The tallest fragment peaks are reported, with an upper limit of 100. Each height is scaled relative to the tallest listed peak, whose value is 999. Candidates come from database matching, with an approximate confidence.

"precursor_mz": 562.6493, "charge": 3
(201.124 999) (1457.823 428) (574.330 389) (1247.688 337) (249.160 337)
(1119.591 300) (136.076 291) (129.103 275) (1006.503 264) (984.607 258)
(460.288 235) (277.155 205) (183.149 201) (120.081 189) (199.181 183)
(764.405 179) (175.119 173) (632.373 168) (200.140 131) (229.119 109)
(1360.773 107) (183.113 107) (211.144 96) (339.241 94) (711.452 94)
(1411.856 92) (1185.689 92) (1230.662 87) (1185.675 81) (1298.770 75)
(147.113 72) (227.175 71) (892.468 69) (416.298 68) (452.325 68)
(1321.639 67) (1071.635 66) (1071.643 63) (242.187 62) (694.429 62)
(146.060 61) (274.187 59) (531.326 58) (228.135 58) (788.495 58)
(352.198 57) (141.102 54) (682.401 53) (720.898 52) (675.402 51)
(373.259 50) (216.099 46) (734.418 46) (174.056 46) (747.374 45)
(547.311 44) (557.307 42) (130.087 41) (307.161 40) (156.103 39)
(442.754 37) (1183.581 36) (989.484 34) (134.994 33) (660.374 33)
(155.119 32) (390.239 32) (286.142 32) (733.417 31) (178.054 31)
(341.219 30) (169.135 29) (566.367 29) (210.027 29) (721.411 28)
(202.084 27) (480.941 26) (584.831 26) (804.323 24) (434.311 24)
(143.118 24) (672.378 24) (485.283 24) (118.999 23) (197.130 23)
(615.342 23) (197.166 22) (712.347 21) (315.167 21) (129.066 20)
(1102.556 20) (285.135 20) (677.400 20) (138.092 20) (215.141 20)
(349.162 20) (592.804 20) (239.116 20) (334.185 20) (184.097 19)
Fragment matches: 175.119 y_1 +R; 274.187 y_2 +V; 373.259 y_3 +V; 460.288 y_4 +S; 574.330 y_5 +N; 764.405 y_6 +W[Trp->Kynurenin]; 892.468 y_7 +Q; 1006.503 y_8 +N; 1119.591 y_9 +L; 1247.688 y_10 +K; 1360.773 y_11 +L; 1457.823 y_12 +P; 229.119 b_2 +DL; 557.307 y_5-NH3; 747.374 y_6-NH3; 989.484 y_8-NH3; 1102.556 y_9-NH3; 1230.662 y_10-NH3; 615.342 y_10-H2O++; 672.378 y_11-NH3++; 720.898 y_12-NH3++; 201.124 a_2; 183.149 LP-CO internal; 200.140 LN-CO internal; 202.084 NS internal; 211.144 LP internal; 228.135 LN internal; 242.187 LK internal; 339.241 PLK internal; 452.325 LPLK internal; 566.367 PLKLN internal; 694.429 PLKLNQ internal
Match: DLPLKLNQW[Trp->Kynurenin]NSVVR
Certainty: 0.90
Modified residues: oxidation to kynurenine on W9
Molecular formula: C75H124N22O22
Calculated monoisotopic mass: 1684.9261 Da
Precursor error: +0.0 ppm
Explained intensity: 52%
Cleavages seen: 12 of 13
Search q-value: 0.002
Source protein: Putative proline--tRNA ligase YHR020W (YHR020W, P38708)
Position in protein: 310-323
Neutral mass: 1684.926 Da

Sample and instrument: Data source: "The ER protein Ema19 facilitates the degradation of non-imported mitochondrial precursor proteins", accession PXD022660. The study's record names Chlamydomonas reinhardtii and Saccharomyces cerevisiae. Sample details: material: cell lysate; medium: full medium with 2% glucose; extract: GFP-Trap co-immunoprecipitation, on-bead tryptic digest. Proteolysis was carried out with trypsin. The spectra were recorded on Q Exactive HF. Multiply charged fragments may be listed at their singly charged m/z, since the data were charge-deconvoluted.